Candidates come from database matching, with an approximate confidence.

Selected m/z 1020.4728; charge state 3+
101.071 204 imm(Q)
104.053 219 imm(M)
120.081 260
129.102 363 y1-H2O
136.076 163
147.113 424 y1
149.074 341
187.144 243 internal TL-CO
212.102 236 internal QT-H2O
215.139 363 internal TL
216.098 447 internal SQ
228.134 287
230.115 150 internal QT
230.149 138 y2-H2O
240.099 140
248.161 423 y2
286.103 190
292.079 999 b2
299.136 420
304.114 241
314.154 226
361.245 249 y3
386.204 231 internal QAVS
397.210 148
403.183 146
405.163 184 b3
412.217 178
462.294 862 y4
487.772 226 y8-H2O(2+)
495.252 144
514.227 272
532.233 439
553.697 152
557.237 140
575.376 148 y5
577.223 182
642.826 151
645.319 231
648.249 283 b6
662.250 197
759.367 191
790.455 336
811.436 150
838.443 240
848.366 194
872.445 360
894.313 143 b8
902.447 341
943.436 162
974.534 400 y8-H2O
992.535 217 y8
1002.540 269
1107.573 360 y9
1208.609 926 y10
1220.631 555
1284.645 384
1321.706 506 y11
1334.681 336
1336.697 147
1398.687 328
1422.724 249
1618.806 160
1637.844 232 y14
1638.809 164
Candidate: MC(cam)IGDAMDTEQAVSQTLTDW(ox)SQITLTK (99%)
Modified residues: carbamidomethylation on C2 and oxidation on W20
Calculated mass: 3058.3933 Da
Intensity explained: 50%
Bonds covered: 14 of 26
Source protein: Heat shock protein HslJ (VC_1663, Q9KRH9)
Location: 100-126
Species: Vibrio cholerae
Neutral mass: 3058.397 Da

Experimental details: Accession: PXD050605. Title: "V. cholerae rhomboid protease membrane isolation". The sample originates from Vibrio cholerae O1 biovar El Tor str. N16961. The protease used was trypsin. Tandem mass spectra were obtained on Orbitrap Fusion Lumos.